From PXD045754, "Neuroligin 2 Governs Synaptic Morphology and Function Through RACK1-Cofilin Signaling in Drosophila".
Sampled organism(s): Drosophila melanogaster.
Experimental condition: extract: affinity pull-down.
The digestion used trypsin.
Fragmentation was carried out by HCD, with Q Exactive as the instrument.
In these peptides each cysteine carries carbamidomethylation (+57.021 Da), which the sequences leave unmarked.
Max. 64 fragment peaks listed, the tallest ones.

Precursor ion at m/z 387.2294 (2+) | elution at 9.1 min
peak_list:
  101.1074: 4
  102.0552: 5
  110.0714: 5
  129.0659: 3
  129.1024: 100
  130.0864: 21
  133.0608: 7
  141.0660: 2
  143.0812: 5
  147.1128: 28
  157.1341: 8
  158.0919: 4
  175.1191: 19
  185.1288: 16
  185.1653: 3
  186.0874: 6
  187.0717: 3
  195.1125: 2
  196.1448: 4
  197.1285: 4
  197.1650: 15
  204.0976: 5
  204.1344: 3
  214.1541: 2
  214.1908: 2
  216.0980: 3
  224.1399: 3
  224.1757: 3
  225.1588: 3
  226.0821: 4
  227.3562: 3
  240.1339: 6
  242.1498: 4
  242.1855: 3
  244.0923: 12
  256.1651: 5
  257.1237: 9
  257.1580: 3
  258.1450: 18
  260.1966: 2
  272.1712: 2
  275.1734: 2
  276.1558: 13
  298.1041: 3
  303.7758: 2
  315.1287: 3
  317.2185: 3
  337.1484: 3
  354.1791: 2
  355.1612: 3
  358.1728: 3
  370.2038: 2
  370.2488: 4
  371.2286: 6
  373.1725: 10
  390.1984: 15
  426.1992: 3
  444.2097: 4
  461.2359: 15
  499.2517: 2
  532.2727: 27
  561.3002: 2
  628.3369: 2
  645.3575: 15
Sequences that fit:
- KLAANEK: 99%
Mods: none; Formula: C33H60N10O11; Explained intensity: 60%; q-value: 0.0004; Protein match: Trehalose 6-phosphate phosphatase (Tppl, Q9VM18); Stretches of unproven order: none
Assigned peaks:
147.11	y1
276.16	y2
390.20	y3
461.24	y4
532.27	y5
645.36	y6
242.19	b2
129.10	y1-H2O
130.09	y1-NH3
258.15	y2-H2O
373.17	y3-NH3
444.21	y4-NH3
224.18	b2-H2O
225.16	b2-NH3
101.11	a1
214.19	a2
256.17	int. LAA
257.12	int. AAN
315.13	int. ANE
102.06	imm(E)